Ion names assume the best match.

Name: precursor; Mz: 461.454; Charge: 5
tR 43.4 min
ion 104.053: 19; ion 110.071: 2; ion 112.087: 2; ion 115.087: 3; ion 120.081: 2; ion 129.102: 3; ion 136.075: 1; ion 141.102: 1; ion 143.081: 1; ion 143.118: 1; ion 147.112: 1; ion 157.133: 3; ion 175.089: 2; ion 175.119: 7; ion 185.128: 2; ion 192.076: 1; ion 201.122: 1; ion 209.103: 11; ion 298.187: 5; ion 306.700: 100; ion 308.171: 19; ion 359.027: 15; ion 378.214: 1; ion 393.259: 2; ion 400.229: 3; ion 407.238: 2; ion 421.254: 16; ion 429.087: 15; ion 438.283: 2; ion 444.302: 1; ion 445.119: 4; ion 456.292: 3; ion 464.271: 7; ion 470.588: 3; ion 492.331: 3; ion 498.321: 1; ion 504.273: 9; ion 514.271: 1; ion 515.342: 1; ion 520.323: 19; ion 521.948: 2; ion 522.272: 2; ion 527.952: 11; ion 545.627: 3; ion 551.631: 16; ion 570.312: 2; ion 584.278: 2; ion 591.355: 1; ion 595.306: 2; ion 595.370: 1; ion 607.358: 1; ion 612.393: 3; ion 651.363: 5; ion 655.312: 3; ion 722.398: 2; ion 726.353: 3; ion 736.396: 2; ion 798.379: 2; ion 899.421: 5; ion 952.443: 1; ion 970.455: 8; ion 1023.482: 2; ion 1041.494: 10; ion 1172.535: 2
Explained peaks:
ion	m/z
y1+	175.119
y3+	444.302
y4+	515.342
y5+	612.393
y5++	306.700
y8++	464.271
y10++	570.312
y12+++	470.588
y13+++	504.273
y14+++	527.952
y15+++	551.631
y16+++	595.306
b2+	209.103
b3+	308.171
b4+	421.254
b5+	520.323
b6+	651.363
b7+	722.398
y5-NH3+	595.370
y5-NH3++	298.187
a4+	393.259
a5+	492.331
int(AA-CO)	115.087
int(AA)	143.081
int(AL-CO)	157.133
int(AL)	185.128
int(SI)	201.122
int(PALR)	438.283
immonium M	104.053
immonium H	110.071
immonium R-NH3	112.087
Best hit: AHVIVMAATNRPN(deam)SIDPALRR (confidence 0.95)
Molecular formula: C98H167N33O29S
Calculated monoisotopic mass: 2302.2328 Da
Explained intensity: 72%
Bonds covered: 14 of 20
Neutral mass: 2302.234 Da

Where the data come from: The sample was sourced from Homo sapiens. Conditions of this sample: material: ejaculated spermatozoa. Cleavage enzyme: trypsin. The peptide ions were fragmented by HCD.